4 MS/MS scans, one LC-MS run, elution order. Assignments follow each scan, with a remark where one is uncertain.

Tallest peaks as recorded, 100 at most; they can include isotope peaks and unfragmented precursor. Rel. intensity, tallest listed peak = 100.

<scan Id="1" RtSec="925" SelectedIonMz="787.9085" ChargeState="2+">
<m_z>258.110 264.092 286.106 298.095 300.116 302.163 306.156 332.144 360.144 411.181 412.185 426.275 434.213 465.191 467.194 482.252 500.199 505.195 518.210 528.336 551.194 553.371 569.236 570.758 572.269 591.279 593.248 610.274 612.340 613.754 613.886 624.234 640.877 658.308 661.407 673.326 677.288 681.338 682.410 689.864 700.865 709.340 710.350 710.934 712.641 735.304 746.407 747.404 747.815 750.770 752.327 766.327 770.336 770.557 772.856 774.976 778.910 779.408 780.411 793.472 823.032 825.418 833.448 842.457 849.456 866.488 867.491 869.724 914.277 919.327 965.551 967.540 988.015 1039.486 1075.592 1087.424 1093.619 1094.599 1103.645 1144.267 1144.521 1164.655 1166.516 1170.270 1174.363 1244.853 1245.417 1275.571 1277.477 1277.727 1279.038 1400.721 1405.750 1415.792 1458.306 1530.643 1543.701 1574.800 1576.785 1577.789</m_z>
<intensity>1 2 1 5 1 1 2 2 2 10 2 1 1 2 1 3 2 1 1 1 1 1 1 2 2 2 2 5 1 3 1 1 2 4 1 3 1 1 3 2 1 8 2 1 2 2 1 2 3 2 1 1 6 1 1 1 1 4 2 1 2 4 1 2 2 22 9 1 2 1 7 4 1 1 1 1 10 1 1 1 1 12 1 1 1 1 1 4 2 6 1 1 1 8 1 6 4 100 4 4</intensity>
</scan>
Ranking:
- C(cam)HLAQVPSHTVVAR (85%)
- other (15%)
PTMs: carbamidomethylation on C1
Elemental formula: C67H111N23O19S
Error: -7.8 ppm
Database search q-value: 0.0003
Ion assignments:
298.095,b2
411.181,b3
412.185,b3 isotope
593.248,b5-NH3
610.274,b5
682.410,y6
700.865,b13++
709.340,b6
710.350,b6 isotope
778.910,parent-H2O++
779.408,parent-NH3++
849.456,y8-NH3
866.488,y8
867.491,y8 isotope
965.551,y9
1075.592,y10-H2O
1093.619,y10
1164.655,y11
1277.727,y12
1400.721,b13

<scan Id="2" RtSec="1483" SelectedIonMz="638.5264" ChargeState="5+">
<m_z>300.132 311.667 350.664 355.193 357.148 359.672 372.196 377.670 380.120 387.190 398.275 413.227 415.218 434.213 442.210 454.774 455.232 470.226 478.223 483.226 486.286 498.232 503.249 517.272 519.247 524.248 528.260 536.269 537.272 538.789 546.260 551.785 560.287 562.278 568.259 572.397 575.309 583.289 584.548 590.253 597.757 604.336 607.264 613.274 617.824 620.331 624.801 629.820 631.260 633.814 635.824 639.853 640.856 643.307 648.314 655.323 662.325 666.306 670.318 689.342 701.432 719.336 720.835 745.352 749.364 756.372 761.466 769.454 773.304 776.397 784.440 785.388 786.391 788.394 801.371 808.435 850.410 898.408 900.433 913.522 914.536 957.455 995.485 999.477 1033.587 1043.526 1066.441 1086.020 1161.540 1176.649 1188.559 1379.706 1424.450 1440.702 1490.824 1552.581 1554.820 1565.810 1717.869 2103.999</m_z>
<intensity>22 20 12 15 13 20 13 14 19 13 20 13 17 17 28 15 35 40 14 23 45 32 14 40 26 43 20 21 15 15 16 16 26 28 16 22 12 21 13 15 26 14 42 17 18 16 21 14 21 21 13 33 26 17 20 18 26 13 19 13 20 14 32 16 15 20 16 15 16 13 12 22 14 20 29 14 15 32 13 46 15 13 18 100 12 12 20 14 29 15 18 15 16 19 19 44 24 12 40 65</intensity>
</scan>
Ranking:
- ALSDHH(cam)IYLEGTLLKPNMVTPGHAC(cam)TQK (20%)
- ALSDHHIYLEGTLLK(cam)PNMVTPGHAC(cam)TQK (5%)
- other (75%)
Localization is not certain.
Ion assignments, assuming the first:
350.664,b6-H2O++
359.672,b6++
387.190,b4
503.249,b13+++
524.248,b5
590.253,y5-NH3
720.835,y13++
801.371,y7
898.408,y8
999.477,y9
1440.702,y13

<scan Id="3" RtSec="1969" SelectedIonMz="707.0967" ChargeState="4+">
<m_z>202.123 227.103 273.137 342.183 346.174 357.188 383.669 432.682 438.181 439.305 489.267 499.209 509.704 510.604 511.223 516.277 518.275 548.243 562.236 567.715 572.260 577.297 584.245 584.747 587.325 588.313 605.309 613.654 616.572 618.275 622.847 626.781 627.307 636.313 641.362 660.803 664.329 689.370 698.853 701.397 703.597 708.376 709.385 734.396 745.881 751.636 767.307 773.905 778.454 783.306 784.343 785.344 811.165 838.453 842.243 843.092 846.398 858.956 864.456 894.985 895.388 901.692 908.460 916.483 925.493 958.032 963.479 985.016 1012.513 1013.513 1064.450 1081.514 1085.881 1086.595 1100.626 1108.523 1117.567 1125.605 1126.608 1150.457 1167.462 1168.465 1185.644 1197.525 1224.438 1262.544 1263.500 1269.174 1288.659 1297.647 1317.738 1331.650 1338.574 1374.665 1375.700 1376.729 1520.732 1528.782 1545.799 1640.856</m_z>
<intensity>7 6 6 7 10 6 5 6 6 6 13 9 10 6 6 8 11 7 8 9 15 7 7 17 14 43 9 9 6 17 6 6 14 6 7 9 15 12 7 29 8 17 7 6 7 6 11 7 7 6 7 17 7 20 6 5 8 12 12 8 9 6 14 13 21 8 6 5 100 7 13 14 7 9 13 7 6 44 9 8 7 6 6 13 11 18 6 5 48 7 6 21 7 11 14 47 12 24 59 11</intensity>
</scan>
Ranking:
- NWRDPDQT(-h2o)DGLGLSYLSSHIANVER (50%)
- NWRDPDQTD(-h2o)GLGLSYLSSHIANVER (30%)
- NWRDPD(-h2o)QTDGLGLSYLSSHIANVER (5%)
- other (15%)
Localization is not certain.
Ion assignments, assuming the first:
202.123,y3++
273.137,a2
383.669,b6-H2O++
572.260,b4
584.245,b10++
588.313,y5
636.313,y11-NH3++
701.397,y6
767.307,b6-NH3
784.343,b6
838.453,y7
895.388,b7-NH3
908.460,y8-NH3
925.493,y8
1012.513,y9
1013.513,y9 isotope
1125.605,y10
1126.608,y10 isotope
1150.457,b10-NH3
1167.462,b10
1168.465,b10 isotope
1262.544,b11-H2O
1288.659,y11
1375.700,y12
1528.782,y14-NH3
1545.799,y14
1640.856,y15-H2O

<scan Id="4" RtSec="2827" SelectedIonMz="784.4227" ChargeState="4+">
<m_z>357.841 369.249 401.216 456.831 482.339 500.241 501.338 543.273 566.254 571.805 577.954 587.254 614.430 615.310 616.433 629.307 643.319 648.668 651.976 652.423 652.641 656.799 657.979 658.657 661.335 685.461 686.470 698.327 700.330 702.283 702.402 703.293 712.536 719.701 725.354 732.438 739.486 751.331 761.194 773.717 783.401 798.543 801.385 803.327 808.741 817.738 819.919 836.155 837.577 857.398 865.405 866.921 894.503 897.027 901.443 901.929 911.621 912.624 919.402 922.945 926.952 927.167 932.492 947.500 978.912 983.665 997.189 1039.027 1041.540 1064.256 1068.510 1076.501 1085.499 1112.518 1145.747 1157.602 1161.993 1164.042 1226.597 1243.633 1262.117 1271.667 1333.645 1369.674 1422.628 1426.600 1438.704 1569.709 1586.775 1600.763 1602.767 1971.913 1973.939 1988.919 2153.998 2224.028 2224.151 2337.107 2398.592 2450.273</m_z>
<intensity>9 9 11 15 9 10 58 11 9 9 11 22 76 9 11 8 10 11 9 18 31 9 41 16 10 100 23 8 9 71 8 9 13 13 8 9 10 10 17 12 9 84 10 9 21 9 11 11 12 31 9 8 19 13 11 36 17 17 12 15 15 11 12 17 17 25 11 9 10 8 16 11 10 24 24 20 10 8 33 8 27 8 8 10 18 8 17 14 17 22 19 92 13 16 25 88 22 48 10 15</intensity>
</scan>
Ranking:
- N(deam)RWEDPGKQLYNVEATSYALLALLQLK (85%)
- other (15%)
PTMs: deamidation on N1
Elemental formula: C143H224N36O43
Error: +5.4 ppm
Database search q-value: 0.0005
Ion assignments:
369.249,internal ALLA
501.338,y4
587.254,b4
614.430,y5
685.461,y6
686.470,y6 isotope
702.283,b5
798.543,y7
801.385,b13++
857.398,b14-NH3++
901.443,b15++
911.621,y8
912.624,y8 isotope
1112.518,b9
1145.747,y10
1971.913,b17-H2O
2224.028,b19
2337.107,b20

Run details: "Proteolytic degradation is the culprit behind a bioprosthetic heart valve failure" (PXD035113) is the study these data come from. The sample was prepared from Homo sapiens. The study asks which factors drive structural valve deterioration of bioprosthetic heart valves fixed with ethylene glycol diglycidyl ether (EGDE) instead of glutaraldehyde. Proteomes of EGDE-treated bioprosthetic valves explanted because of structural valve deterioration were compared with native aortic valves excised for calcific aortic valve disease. Proteins were cut into peptides with trypsin. Tandem mass spectra were obtained on maXis.